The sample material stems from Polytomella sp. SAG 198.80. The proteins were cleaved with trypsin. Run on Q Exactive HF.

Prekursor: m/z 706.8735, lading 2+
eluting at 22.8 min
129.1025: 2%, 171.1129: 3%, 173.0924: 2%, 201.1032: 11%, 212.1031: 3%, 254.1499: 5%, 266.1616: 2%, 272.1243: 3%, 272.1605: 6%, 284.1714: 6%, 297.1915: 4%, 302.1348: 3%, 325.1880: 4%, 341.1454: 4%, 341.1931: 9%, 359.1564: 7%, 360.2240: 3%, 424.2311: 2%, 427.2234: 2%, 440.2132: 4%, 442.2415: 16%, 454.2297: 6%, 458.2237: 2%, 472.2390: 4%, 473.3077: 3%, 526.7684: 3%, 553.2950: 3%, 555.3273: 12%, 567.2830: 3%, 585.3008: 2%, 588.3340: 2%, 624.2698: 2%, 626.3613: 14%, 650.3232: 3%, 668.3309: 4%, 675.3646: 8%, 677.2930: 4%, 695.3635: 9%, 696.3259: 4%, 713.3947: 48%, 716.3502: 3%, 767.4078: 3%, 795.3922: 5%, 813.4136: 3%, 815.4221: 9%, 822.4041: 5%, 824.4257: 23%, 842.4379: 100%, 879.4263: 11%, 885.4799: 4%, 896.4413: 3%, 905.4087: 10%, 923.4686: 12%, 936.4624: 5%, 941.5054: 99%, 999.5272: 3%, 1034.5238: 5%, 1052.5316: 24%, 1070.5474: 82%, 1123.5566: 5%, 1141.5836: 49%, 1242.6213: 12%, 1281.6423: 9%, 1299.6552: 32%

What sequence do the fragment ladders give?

The precursor ion at m/z 706.8735 carries charge 2+, so its neutral mass is 1411.732 Da.

y ladder (C-terminus first), start = water + proton (19.018):
y2 284.1714: +265.1536 = a gap consistent with H + K
y3 341.1931: +57.0217 = G
y4 442.2415: +101.0484 = T
y5 555.3273: +113.0858 = L/I
y6 626.3613: +71.0340 = A
y7 713.3947: +87.0334 = S
y8 842.4379: +129.0432 = E
y9 941.5054: +99.0675 = V
y10 1070.5474: +129.0420 = E
y11 1141.5836: +71.0362 = A
y12 1242.6213: +101.0377 = T
y13 1299.6552: +57.0339 = G
Remaining mass between the last y ion and MH+: 113.08 = L/I

Take a proton (1.007) as the start and read the b series from the N-terminus:
b2 171.1129: +170.1056 = a gap consistent with A + V, or G + L/I
b3 272.1605: +101.0476 = T
b5 472.2390: +200.0785 = a gap consistent with A + E

What the steps support is LGTAEVESALTG<265.1536>; they leave the rest open. L is written for L/I.

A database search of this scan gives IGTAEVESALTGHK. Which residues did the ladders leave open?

- HK: calculated 265.154, observed 265.1536
Its calculated mass is 1411.731 Da, and the precursor gives 1411.732.

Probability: 99%
Explained peaks:
mz,ion
129.1025,y1-H2O
171.1129,b2
173.0924,internal TA
254.1499,b3-H2O
266.1616,y2-H2O
272.1605,b3
284.1714,y2
302.1348,internal TAE
325.1880,b4-H2O
341.1931,y3
359.1564,internal GTAE
424.2311,y4-H2O
442.2415,y4
454.2297,b5-H2O
472.2390,b5
526.7684,y10-H2O++
553.2950,b6-H2O
555.3273,y5
626.3613,y6
713.3947,y7
824.4257,y8-H2O
842.4379,y8
941.5054,y9
1052.5316,y10-H2O
1070.5474,y10
1141.5836,y11
1242.6213,y12
1281.6423,y13-H2O
1299.6552,y13